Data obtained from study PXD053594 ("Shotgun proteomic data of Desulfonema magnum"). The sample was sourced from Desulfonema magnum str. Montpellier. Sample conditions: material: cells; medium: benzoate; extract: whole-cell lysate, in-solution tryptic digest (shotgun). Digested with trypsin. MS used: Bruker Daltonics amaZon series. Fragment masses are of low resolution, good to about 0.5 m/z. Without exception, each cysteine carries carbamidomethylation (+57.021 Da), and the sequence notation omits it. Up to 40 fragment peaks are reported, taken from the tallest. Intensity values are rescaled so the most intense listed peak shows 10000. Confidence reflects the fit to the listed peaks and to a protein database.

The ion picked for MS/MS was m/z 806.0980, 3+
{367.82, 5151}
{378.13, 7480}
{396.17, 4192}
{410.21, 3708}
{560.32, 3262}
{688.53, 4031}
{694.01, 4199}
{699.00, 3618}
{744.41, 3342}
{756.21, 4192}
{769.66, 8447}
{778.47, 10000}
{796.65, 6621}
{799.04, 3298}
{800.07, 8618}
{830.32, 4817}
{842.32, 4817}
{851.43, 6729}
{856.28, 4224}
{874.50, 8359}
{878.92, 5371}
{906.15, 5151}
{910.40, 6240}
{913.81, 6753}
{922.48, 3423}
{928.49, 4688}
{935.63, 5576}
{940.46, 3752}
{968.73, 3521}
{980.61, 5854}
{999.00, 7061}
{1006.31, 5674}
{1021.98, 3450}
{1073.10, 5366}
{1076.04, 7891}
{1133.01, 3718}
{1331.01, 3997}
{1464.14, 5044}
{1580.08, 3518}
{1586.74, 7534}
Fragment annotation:
* 367.82 = y6++
* 688.53 = y13++
* 1076.04 = y20++
* 928.49 = b8
* 756.21 = b14++
* 842.32 = b16++ +DG
* 910.40 = b17++ +H
* 1073.10 = b20++ +IVI
* 800.07 = precursor-H2O+++
Match: HEGMSQEEIISGVLDGHIVIPR - 0.99
Theoretical neutral mass: 2415.2216 Da; Protein's organism: Desulfonema magnum